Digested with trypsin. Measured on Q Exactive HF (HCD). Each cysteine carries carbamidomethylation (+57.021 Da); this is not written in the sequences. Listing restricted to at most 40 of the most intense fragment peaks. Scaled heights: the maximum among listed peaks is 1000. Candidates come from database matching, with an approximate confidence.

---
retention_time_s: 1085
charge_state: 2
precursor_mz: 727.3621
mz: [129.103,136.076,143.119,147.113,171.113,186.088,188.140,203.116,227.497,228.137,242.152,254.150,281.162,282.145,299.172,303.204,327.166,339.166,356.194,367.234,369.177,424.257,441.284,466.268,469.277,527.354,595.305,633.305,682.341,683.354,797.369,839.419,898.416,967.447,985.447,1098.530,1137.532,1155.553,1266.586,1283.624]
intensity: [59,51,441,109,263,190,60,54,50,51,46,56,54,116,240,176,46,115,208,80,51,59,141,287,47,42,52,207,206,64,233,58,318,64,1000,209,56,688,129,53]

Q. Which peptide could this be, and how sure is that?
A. GLQGLSTDSEYGVK [high]

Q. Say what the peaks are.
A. 129.103 y1-18; 136.076 imm. Y; 143.119 a2; 147.113 y1; 171.113 b2; 186.088 int(QG); 242.152 int(LQ); 281.162 b3-18; 282.145 b3-17; 299.172 b3; 303.204 y3; 339.166 b4-17; 356.194 b4; 441.284 a5; 466.268 y4; 469.277 b5; 595.305 y5; 633.305 y12-18^2; 682.341 y6; 797.369 y7; 898.416 y8; 967.447 y9-18; 985.447 y9; 1098.530 y10; 1137.532 y11-18; 1155.553 y11; 1266.586 y12-17; 1283.624 y12

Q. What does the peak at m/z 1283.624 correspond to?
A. At m/z 1283.624 the ion is y12, which denotes the last 12 residues (QGLSTDSEYGVK), charge 1+.

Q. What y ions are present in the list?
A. y1, y3, y4, y5, y6, y7, y8, y9, y10, y11 and y12.

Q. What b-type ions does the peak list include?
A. b2, b3, b4 and b5.